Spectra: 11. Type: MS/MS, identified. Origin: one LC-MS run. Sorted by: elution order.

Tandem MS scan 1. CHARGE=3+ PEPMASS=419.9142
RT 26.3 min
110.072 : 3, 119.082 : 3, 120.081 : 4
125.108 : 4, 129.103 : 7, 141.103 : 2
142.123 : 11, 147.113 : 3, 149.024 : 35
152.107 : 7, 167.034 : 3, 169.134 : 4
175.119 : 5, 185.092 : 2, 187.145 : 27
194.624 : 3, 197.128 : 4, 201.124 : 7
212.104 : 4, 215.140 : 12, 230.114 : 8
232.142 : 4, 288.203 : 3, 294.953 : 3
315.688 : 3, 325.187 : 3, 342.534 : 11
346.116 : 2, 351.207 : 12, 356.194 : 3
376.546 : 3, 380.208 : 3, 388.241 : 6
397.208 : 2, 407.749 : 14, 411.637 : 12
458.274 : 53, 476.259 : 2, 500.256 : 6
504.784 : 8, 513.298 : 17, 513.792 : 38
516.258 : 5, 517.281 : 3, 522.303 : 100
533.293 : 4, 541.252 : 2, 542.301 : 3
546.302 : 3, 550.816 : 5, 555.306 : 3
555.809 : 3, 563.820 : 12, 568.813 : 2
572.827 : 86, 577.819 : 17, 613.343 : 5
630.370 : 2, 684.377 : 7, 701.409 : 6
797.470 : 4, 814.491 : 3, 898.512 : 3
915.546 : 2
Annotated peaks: 232.142 -> y_2+, 388.241 -> y_3+, 194.624 -> y_3++, 517.281 -> y_4+, 630.370 -> y_5+, 315.688 -> y_5++, 701.409 -> y_6+, 351.207 -> y_6++, 814.491 -> y_7+, 407.749 -> y_7++, 915.546 -> y_8+, 458.274 -> y_8++, 522.303 -> y_9++, 572.827 -> y_10++, 215.140 -> b_2+, 500.256 -> y_4-NH3+, 613.343 -> y_5-NH3+, 684.377 -> y_6-NH3+, 797.470 -> y_7-NH3+, 898.512 -> y_8-NH3+, 513.298 -> y_9-H2O++, 563.820 -> y_10-H2O++, 197.128 -> b_2-H2O+, 325.187 -> b_3-H2O+, 187.145 -> a_2+, 212.104 -> internal TQ-H2O, 230.114 -> internal TQ
What it could be:
* LTQTLAIERRG 99%

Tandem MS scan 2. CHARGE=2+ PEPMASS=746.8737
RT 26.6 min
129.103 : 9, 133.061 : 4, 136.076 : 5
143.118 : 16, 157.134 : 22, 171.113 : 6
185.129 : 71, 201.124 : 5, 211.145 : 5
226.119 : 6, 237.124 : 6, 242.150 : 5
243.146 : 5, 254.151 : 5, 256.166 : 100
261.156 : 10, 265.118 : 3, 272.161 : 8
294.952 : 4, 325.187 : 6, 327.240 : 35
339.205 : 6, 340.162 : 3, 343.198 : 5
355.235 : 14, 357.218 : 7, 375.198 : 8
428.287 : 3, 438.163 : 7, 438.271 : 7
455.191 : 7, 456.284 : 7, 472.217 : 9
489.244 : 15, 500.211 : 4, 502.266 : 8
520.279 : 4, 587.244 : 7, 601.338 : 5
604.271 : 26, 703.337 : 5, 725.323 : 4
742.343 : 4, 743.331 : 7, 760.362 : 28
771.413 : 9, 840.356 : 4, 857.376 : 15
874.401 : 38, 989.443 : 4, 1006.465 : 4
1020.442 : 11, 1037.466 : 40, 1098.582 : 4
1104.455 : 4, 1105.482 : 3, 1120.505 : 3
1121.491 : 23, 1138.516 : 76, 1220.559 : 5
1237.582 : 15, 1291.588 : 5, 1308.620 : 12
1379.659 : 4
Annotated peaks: 133.061 -> y_1+, 261.156 -> y_2+, 375.198 -> y_3+, 489.244 -> y_4+, 604.271 -> y_5+, 703.337 -> y_6+, 760.362 -> y_7+, 874.401 -> y_8+, 1037.466 -> y_9+, 1138.516 -> y_10+, 1237.582 -> y_11+, 1308.620 -> y_12+, 1379.659 -> y_13+, 185.129 -> b_2+, 256.166 -> b_3+, 355.235 -> b_4+, 456.284 -> b_5+, 243.146 -> y_2-H2O+, 472.217 -> y_4-NH3+, 587.244 -> y_5-NH3+, 742.343 -> y_7-H2O+, 743.331 -> y_7-NH3+, 857.376 -> y_8-NH3+, 1020.442 -> y_9-NH3+, 1120.505 -> y_10-H2O+, 1121.491 -> y_10-NH3+, 1220.559 -> y_11-NH3+, 1291.588 -> y_12-NH3+, 438.271 -> b_5-H2O+, 601.338 -> b_6-H2O+, 157.134 -> a_2+, 327.240 -> a_4+, 428.287 -> a_5+, 143.118 -> internal AV-CO, 171.113 -> internal AV, 201.124 -> internal VT, 237.124 -> internal TY-CO, 242.150 -> internal AAV, 254.151 -> internal AVT-H2O, 265.118 -> internal TY, 272.161 -> internal AVT, 343.198 -> internal AAVT, 136.076 -> Imm-Y
What it could be:
* LAAVTYNGVDNNKN 99%

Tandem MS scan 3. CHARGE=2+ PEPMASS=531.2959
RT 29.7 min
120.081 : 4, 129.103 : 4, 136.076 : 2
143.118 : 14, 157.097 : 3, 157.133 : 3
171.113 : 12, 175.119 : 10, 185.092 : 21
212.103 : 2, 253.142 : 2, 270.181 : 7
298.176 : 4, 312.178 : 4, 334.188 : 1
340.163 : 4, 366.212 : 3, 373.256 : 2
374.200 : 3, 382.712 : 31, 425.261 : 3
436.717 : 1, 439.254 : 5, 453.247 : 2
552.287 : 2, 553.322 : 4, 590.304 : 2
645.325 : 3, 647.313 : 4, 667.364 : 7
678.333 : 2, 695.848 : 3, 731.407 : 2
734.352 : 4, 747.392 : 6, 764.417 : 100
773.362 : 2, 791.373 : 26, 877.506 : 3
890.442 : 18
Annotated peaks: 175.119 -> y_1+, 312.178 -> y_2+, 425.261 -> y_3+, 553.322 -> y_4+, 667.364 -> y_5+, 334.188 -> y_5++, 764.417 -> y_6+, 382.712 -> y_6++, 877.506 -> y_7+, 439.254 -> y_7++, 185.092 -> b_2+, 298.176 -> b_3+, 747.392 -> y_6-NH3+, 374.200 -> y_6-NH3++, 157.097 -> a_2+, 270.181 -> a_3+, 212.103 -> internal PN, 340.163 -> internal PNQ, 453.247 -> internal LPNQ, 590.304 -> internal PNQLH
What it could be:
* (ac)-AALPNQLHR 99%

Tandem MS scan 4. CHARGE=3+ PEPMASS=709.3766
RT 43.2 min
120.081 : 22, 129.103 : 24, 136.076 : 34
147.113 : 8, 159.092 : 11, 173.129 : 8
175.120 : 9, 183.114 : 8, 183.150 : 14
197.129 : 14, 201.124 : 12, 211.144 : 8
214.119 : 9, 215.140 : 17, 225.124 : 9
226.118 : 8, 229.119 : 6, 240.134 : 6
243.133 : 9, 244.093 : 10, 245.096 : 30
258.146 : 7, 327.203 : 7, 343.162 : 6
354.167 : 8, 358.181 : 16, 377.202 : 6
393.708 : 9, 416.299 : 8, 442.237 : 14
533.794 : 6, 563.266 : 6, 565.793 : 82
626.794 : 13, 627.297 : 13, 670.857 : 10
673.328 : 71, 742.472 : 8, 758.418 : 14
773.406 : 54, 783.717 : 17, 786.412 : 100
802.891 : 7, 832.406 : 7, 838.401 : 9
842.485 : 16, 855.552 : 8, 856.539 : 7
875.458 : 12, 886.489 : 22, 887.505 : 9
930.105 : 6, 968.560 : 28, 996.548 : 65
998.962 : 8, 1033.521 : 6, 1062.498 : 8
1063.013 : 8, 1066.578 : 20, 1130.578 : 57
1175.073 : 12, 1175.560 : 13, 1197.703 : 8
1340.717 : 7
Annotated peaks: 147.113 -> y_1+, 377.202 -> y_3+, 563.266 -> y_5+, 773.406 -> y_7+, 886.489 -> y_8+, 1033.521 -> y_9+, 1130.578 -> y_10+, 565.793 -> y_10++, 1340.717 -> y_12+, 670.857 -> y_12++, 673.328 -> b_6+, 786.412 -> b_7+, 393.708 -> b_7++, 442.237 -> b_8++, 996.548 -> b_9+, 875.458 -> b_16++, 129.103 -> y_1-H2O+, 258.146 -> y_2-H2O+, 1066.578 -> y_10-CH4SO+, 533.794 -> y_10-CH4SO++, 758.418 -> a_7+, 968.560 -> a_9+, 183.150 -> internal IP-CO, 211.144 -> internal IP, 215.140 -> internal EI-CO, 225.124 -> internal EI-H2O, 243.133 -> internal EI, 245.096 -> internal PM(ox), 358.181 -> internal LPM(ox), 627.297 -> internal PLADTE
What it could be:
* RQSATEIPLPM(ox)LPLADTEK 99%

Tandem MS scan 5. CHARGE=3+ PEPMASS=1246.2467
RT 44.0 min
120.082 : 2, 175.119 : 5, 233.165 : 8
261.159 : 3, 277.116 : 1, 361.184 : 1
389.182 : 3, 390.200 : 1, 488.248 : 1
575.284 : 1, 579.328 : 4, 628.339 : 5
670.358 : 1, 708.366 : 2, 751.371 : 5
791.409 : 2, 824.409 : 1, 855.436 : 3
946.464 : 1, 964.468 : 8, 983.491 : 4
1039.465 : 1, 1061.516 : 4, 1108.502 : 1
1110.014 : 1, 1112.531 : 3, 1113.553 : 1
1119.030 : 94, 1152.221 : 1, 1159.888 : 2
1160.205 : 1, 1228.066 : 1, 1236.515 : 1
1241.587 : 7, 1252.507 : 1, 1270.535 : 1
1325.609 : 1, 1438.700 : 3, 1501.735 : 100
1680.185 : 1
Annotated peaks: 175.119 -> y_1+, 579.328 -> y_4+, 708.366 -> y_5+, 855.436 -> y_6+, 983.491 -> y_7+, 1112.531 -> y_8+, 1241.587 -> y_9+, 1501.735 -> y_11+, 751.371 -> y_11++, 233.165 -> internal FI-CO, 261.159 -> internal FI, 277.116 -> internal FE, 390.200 -> internal FIE, 120.082 -> Imm-F
What it could be:
* DTPGFGDSVDC(cam)SDC(cam)WLPVVKFIEEQFEQYLR 90%

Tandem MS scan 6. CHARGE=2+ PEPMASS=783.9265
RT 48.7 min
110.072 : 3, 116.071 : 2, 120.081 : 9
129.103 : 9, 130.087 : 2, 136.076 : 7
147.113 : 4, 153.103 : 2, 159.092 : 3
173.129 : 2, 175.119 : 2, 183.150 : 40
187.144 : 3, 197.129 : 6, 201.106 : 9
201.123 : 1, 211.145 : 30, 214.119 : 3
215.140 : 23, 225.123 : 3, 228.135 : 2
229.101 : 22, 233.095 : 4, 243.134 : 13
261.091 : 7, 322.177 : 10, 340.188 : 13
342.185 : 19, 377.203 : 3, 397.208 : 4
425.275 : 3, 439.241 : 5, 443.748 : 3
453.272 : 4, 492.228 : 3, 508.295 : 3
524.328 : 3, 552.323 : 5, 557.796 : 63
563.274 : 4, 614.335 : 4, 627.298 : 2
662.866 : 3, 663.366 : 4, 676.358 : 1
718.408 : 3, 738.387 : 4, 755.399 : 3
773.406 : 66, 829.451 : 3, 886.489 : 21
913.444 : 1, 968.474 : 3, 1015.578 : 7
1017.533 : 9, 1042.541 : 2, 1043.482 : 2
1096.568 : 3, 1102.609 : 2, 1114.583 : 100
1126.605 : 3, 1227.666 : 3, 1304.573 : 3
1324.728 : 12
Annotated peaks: 147.113 -> y_1+, 377.203 -> y_3+, 492.228 -> y_4+, 563.274 -> y_5+, 676.358 -> y_6+, 773.406 -> y_7+, 886.489 -> y_8+, 443.748 -> y_8++, 1017.533 -> y_9+, 1114.583 -> y_10+, 557.796 -> y_10++, 1227.666 -> y_11+, 614.335 -> y_11++, 1324.728 -> y_12+, 662.866 -> y_12++, 243.134 -> b_2+, 340.188 -> b_3+, 453.272 -> b_4+, 129.103 -> y_1-H2O+, 130.087 -> y_1-NH3+, 755.399 -> y_7-H2O+, 1096.568 -> y_10-H2O+, 225.123 -> b_2-H2O+, 322.177 -> b_3-H2O+, 215.140 -> a_2+, 425.275 -> a_4+, 183.150 -> internal IP-CO, 201.106 -> internal PM-CO, 211.145 -> internal IP, 229.101 -> internal PM, 342.185 -> internal LPM, 397.208 -> internal PLAD, 439.241 -> internal PLPM, 552.323 -> internal PLPML, 627.298 -> internal PLADTE, 663.366 -> y_12++ M+1
What it could be:
* EIPLPMLPLADTEK 99%

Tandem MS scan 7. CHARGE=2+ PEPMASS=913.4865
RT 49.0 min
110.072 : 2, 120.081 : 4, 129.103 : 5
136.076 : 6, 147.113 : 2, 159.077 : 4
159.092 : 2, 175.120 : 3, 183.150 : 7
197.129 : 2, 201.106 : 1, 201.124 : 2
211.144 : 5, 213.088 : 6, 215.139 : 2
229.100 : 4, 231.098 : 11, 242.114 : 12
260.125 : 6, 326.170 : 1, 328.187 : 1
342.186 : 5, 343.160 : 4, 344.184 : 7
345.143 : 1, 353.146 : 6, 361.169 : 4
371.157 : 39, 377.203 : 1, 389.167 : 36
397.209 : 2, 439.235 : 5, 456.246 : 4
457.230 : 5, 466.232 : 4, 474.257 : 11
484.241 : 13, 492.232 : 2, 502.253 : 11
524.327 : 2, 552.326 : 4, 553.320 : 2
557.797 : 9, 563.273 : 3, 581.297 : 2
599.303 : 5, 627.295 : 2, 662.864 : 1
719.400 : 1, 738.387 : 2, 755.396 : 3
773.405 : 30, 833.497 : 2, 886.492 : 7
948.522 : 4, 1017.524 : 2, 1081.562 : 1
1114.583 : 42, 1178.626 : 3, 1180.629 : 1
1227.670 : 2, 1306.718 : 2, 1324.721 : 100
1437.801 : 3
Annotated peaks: 147.113 -> y_1+, 377.203 -> y_3+, 492.232 -> y_4+, 563.273 -> y_5+, 773.405 -> y_7+, 886.492 -> y_8+, 1017.524 -> y_9+, 1114.583 -> y_10+, 557.797 -> y_10++, 1227.670 -> y_11+, 1324.721 -> y_12+, 662.864 -> y_12++, 1437.801 -> y_13+, 719.400 -> y_13++, 159.077 -> b_2+, 260.125 -> b_3+, 389.167 -> b_4+, 502.253 -> b_5+, 599.303 -> b_6+, 129.103 -> y_1-H2O+, 755.396 -> y_7-H2O+, 1306.718 -> y_12-H2O+, 242.114 -> b_3-H2O+, 371.157 -> b_4-H2O+, 484.241 -> b_5-H2O+, 581.297 -> b_6-H2O+, 474.257 -> a_5+, 183.150 -> internal IP-CO, 201.106 -> internal PM-CO, 211.144 -> internal IP, 213.088 -> internal TE-H2O, 229.100 -> internal PM, 231.098 -> internal TE, 326.170 -> internal TEI-H2O, 342.186 -> internal LPM, 344.184 -> internal TEI, 397.209 -> internal PLAD, 552.326 -> internal PLPML
What it could be:
* SATEIPLPMLPLADTEK 99%

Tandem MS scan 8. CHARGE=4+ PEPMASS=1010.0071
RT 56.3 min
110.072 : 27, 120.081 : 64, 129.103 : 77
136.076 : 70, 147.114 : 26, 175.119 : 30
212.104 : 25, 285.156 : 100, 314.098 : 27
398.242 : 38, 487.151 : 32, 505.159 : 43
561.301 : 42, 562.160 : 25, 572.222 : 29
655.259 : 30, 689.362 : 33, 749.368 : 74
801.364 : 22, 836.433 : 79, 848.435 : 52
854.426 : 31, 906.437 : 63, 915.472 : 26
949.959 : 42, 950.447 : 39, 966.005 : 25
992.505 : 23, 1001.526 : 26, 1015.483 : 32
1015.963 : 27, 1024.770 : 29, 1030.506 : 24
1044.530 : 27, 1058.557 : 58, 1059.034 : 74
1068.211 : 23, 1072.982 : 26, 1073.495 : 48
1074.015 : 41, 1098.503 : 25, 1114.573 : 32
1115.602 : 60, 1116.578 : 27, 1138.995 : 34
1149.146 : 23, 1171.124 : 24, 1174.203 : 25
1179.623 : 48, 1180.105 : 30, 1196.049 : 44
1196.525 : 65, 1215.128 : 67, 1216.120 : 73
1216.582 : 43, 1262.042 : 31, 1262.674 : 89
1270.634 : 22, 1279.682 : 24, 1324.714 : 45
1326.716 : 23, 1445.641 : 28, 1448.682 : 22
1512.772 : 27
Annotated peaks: 147.114 -> y_1+, 749.368 -> y_7+, 848.435 -> y_8+, 1262.674 -> y_12+, 915.472 -> y_17++, 966.005 -> y_18++, 1001.526 -> y_19++, 1058.557 -> y_20++, 1179.623 -> y_22++, 1215.128 -> y_23++, 285.156 -> b_3+, 398.242 -> b_4+, 561.301 -> b_5+, 689.362 -> b_6+, 836.433 -> b_7+, 992.505 -> y_19-H2O++, 129.103 -> a_2+, 572.222 -> internal PTDEE, 110.072 -> Imm-H, 120.081 -> Imm-F, 136.076 -> Imm-Y
What it could be:
* GVQIYQFPTDEETVAEINATMSVHLPFAVVGSTEEVK selected as M+1 90%

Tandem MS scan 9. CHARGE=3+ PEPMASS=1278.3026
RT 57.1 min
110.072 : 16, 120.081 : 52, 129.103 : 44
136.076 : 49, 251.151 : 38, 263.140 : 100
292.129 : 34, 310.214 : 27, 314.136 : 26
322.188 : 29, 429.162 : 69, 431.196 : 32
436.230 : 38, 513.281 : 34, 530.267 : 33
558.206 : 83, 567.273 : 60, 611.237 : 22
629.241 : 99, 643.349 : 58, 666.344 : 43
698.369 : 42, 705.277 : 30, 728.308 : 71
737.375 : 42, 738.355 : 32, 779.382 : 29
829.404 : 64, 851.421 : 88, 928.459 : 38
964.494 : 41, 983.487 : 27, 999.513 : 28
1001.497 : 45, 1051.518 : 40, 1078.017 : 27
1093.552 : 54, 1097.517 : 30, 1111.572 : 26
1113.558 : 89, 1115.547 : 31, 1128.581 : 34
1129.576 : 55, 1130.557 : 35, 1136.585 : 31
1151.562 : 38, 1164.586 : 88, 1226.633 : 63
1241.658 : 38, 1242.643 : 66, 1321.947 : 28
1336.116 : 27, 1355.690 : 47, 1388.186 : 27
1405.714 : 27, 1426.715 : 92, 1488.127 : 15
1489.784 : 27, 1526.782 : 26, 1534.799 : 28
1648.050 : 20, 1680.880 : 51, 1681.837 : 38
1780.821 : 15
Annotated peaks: 263.140 -> y_2+, 513.281 -> y_4+, 698.369 -> y_6+, 829.404 -> y_7+, 928.459 -> y_8+, 999.513 -> y_9+, 1113.558 -> y_10+, 1226.633 -> y_11+, 1355.690 -> y_12+, 1426.715 -> y_13+, 431.196 -> b_4+, 643.349 -> b_6+, 1128.581 -> b_11+, 1241.658 -> b_12+, 983.487 -> b_10-NH3+, 314.136 -> internal PTD, 322.188 -> internal AHL, 429.162 -> internal PTDD, 436.230 -> internal NAHL, 558.206 -> internal PTDDE, 629.241 -> internal PTDDEA, 110.072 -> Imm-H, 120.081 -> Imm-F, 136.076 -> Imm-Y
What it could be:
* IMGELVSNGVQIYQFPTDDEAVAEINAVMNAHLPF 90%

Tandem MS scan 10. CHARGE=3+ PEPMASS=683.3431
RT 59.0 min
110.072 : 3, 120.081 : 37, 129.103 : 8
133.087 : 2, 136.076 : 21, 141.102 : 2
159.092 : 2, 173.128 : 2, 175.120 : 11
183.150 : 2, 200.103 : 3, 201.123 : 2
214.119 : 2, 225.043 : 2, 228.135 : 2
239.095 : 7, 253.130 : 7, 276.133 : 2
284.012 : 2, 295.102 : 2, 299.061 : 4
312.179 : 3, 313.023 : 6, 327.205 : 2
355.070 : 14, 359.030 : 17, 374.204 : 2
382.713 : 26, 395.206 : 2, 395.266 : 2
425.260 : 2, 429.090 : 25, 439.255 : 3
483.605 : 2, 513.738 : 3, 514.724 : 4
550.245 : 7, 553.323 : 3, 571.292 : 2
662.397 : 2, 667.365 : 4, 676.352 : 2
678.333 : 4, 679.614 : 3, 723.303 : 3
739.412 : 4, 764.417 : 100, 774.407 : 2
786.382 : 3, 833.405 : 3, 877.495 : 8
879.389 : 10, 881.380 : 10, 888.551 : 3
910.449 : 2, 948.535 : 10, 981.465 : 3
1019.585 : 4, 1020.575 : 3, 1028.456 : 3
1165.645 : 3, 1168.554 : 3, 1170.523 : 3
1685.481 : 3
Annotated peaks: 175.120 -> y_1+, 312.179 -> y_2+, 425.260 -> y_3+, 553.323 -> y_4+, 667.365 -> y_5+, 764.417 -> y_6+, 382.713 -> y_6++, 877.495 -> y_7+, 439.255 -> y_7++, 948.535 -> y_8+, 1019.585 -> y_9+, 276.133 -> internal GFA, 110.072 -> Imm-H, 120.081 -> Imm-F, 136.076 -> Imm-Y
What it could be:
* (carb)-M(ox)DKEYVGFAALPNQLHR 90%

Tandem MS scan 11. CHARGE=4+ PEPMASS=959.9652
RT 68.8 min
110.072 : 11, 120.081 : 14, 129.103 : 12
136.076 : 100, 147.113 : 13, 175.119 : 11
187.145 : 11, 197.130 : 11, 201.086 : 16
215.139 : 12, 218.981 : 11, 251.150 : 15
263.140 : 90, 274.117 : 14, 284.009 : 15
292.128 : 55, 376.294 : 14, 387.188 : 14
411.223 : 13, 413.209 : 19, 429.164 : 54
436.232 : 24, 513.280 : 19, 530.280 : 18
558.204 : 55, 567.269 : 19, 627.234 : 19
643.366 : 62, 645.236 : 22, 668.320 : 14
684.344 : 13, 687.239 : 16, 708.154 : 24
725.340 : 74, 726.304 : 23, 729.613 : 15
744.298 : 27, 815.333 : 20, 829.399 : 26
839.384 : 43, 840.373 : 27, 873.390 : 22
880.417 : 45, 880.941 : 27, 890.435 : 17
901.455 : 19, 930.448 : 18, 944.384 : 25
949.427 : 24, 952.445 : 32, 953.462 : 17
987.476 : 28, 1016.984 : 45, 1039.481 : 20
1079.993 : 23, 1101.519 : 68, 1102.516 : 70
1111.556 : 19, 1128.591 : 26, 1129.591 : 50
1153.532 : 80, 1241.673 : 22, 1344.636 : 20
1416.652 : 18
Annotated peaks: 263.140 -> y_2+, 513.280 -> y_4+, 829.399 -> y_7+, 930.448 -> y_8+, 987.476 -> y_9+, 1101.519 -> y_10+, 215.139 -> b_2+, 643.366 -> b_6+, 901.455 -> b_9+, 1128.591 -> b_11+, 1241.673 -> b_12+, 197.130 -> b_2-H2O+, 413.209 -> b_4-H2O+, 1111.556 -> b_11-NH3+, 187.145 -> a_2+, 387.188 -> internal ESVA, 429.164 -> internal PTDD, 436.232 -> internal NAHL, 558.204 -> internal PTDDE, 645.236 -> internal PTDDES, 110.072 -> Imm-H, 120.081 -> Imm-F, 136.076 -> Imm-Y, 1102.516 -> y_10+ M+1
What it could be:
* ITSELVSNGVQIYQFPTDDESVAEINGTMNAHLPF 90%

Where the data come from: Sample species: Homo sapiens. Fragmentation used: HCD.